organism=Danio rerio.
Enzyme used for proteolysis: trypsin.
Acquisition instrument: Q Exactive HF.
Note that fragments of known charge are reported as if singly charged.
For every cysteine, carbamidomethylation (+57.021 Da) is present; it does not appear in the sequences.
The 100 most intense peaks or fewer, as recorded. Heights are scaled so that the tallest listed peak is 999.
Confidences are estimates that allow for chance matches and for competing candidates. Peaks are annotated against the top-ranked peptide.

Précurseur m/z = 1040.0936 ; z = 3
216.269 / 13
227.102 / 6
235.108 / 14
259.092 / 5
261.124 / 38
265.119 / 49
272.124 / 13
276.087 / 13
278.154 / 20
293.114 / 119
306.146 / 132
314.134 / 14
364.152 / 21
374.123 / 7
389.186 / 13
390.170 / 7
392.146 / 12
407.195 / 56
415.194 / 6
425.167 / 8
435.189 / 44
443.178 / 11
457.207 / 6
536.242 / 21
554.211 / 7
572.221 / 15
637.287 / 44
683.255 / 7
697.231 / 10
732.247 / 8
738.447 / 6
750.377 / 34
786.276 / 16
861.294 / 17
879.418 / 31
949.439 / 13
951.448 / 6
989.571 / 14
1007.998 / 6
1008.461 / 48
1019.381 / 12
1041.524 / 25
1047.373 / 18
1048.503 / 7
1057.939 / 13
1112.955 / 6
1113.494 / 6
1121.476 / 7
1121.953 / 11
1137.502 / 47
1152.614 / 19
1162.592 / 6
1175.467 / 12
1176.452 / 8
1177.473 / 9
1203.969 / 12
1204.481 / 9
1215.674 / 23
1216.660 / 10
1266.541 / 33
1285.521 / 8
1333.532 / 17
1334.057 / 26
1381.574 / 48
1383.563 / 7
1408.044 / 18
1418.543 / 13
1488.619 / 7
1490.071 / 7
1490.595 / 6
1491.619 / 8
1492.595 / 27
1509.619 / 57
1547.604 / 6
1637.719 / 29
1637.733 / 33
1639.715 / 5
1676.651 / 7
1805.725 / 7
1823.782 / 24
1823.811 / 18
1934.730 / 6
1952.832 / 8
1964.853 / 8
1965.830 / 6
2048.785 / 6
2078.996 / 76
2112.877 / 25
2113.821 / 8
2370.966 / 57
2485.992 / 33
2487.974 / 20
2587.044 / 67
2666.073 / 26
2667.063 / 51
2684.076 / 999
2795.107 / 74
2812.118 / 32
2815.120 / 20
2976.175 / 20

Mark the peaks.
y2 at 278.154 | y3 at 407.195 | y4 at 536.242 | y5 at 637.287 | y6 at 750.377 | y7 at 879.418 | y8 at 1008.461 | y9 at 1137.502 | y10 at 1266.541 | y11 at 1381.574 | y12 at 1509.619 | y13 at 1637.719 | y14 at 1823.811 | y15 at 1952.832 | y16 at 2112.877 | y17++ at 1121.476 | y18 at 2370.966 | y19 at 2485.992 | y20 at 2587.044 | y21 at 2684.076 | y23 at 2976.175 | y23++ at 1488.619 | b3 at 306.146 | b4 at 435.189 | y2-NH3 at 261.124 | y3-H2O at 389.186 | y3-NH3 at 390.170 | y12-H2O at 1491.619 | y12-NH3 at 1492.595 | y17-NH3++ at 1112.955 | y18-NH3++ at 1177.473 | y20-NH3++ at 1285.521 | y21-H2O at 2666.073 | y21-NH3 at 2667.063 | y21-H2O++ at 1333.532 | y21-NH3++ at 1334.057 | y22-H2O at 2795.107 | b19-NH3++ at 1176.452 | int. EP at 227.102 | int. AY at 235.108 | int. EE at 259.092 | int. YE-CO at 265.119 | int. YE at 293.114 | int. PTD at 314.134 | int. AYE at 364.152 | int. DEE at 374.123 | int. EPTD at 443.178 | int. PTDEE at 572.221

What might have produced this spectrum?
#1 AAYEPTDEECEWKQDEEEELTEEMK: almost certain